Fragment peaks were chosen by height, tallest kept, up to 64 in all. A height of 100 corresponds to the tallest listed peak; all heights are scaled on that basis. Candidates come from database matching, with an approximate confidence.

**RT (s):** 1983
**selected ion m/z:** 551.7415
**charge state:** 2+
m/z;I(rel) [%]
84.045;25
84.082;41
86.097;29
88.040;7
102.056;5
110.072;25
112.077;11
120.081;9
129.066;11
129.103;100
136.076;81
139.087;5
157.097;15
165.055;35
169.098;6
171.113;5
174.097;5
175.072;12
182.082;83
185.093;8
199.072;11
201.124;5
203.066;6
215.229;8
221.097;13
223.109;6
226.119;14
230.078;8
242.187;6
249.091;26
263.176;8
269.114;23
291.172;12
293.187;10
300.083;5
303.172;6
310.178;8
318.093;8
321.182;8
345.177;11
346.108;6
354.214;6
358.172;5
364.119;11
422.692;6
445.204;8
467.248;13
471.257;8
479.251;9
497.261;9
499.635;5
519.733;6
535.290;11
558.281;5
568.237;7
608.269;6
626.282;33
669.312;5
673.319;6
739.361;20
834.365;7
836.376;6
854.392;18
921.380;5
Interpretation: M[Oxidation]TDIKNDSY (high)
Modified residues: oxidation on M1 | Elemental formula: C45H71N11O19S | Precursor error: +3.3 ppm | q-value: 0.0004 | Organism: Homo sapiens | Observed mass: 1101.468 Da
Annotated peaks: immonium K-NH3 (84.08), immonium L/I (86.10), immonium D (88.04), immonium Y (136.08), y1 (182.08), b2-CH4SO (185.09), a2 (221.10), b2 (249.09), y2 (269.11), b3-H2O (346.11), int KND (358.17), b3 (364.12), int KNDS (445.20), int DIKN (471.26), y5-H2O (608.27), y5 (626.28), y6 (739.36), b7 (834.37), y7-H2O (836.38), y7 (854.39)

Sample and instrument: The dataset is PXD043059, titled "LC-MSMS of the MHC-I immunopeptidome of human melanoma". In terms of species, the sample is from Homo sapiens. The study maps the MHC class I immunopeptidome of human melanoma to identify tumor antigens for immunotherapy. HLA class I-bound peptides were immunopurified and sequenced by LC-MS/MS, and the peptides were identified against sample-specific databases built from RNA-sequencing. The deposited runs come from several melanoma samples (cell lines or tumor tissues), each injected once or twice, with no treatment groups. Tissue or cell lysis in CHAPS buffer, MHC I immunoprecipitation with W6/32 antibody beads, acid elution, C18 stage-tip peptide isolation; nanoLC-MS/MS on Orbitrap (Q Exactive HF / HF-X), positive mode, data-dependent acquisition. Sample details: extract: MHC class I immunoprecipitated peptides. Undigested sample; no protease applied.